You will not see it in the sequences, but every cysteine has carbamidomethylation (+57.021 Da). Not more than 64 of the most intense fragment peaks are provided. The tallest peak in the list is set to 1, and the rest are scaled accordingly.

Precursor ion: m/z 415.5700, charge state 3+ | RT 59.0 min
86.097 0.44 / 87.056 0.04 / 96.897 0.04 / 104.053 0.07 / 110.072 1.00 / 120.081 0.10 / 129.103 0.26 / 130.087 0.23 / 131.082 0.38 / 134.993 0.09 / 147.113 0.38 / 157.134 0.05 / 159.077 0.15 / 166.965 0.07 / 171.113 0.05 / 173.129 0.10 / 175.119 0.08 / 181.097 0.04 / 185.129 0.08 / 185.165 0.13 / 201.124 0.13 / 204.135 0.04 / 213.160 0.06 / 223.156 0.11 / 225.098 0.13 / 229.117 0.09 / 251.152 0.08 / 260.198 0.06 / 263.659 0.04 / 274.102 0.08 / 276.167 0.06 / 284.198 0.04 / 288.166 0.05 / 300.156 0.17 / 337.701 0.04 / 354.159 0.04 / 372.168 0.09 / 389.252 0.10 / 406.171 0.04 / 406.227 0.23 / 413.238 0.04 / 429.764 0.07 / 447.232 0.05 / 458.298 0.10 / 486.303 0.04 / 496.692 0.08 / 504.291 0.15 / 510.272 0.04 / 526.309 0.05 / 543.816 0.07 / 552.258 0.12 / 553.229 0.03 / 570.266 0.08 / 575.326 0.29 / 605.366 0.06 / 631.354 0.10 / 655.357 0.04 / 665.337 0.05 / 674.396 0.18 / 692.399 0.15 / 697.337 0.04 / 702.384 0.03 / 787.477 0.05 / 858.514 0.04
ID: SADIALVAGGSRK
Estimated probability: 0.99
Elemental formula: C52H93N17O18; Theoretical neutral mass: 1243.6884 Da; Matched intensity: 42%; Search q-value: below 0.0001; Protein: Large ribosomal subunit protein uL2m (Mrpl2, Q9D773); Order not fixed by the main ion series: S1-A2, G9-R12
Explained peaks: imm(L/I) at 86.097, y1-H2O at 129.103, y1-NH3 at 130.087, a2 at 131.082, y1 at 147.113, b2 at 159.077, b3 at 274.102, int(ALV) at 284.198, y6²⁺ at 288.166, int(ADI) at 300.156, y7²⁺ at 337.701, int(DIAL) at 413.238, y9²⁺ at 429.764, y10²⁺ at 486.303, y5 at 504.291, y11²⁺ at 543.816, y6 at 575.326, y7 at 674.396, y8 at 787.477, y9 at 858.514

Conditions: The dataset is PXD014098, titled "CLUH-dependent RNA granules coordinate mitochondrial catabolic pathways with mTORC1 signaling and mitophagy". The sample material stems from Mus musculus. Sample conditions: material: primary hepatocytes; genotype: liver-specific Cluh knockout. Protease: trypsin. The measurements used Q Exactive as the mass spectrometer and HCD for fragmentation.